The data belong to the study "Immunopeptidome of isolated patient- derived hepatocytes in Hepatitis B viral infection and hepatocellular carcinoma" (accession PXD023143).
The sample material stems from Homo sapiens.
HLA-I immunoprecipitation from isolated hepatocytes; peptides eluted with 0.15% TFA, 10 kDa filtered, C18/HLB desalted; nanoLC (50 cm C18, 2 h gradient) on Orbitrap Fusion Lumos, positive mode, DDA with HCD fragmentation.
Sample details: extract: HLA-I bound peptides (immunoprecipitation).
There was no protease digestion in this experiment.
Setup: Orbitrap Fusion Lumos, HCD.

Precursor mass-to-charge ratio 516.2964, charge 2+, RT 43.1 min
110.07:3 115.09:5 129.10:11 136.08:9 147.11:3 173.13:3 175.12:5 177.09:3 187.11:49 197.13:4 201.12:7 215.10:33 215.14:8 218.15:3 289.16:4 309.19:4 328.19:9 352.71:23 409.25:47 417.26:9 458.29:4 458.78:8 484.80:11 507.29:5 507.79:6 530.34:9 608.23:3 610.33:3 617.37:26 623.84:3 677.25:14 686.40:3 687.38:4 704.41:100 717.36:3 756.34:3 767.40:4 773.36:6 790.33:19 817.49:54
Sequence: DVISSLKNR
Posterior probability: 99%
Mass error: +1.1 ppm
Backbone bonds with an ion: 8 of 8
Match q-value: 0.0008
From protein: DENN domain-containing protein 1A (DENND1A, Q8TEH3)
Protein positions: 288-296
Organism: Homo sapiens
Neutral mass: 1030.578 Da
What each peak is:
mz,ion
704.41,y6
817.49,y7
187.11,a2
409.25,y7++
215.10,b2
617.37,y5
352.71,y6++
417.26,y3
328.19,b3
530.34,y4
458.78,y8++
201.12,internal IS
175.12,y1
507.29,precursor-H2O++
289.16,y2
309.19,y5++
687.38,y6-NH3
686.40,y6-H2O
173.13,internal IS-CO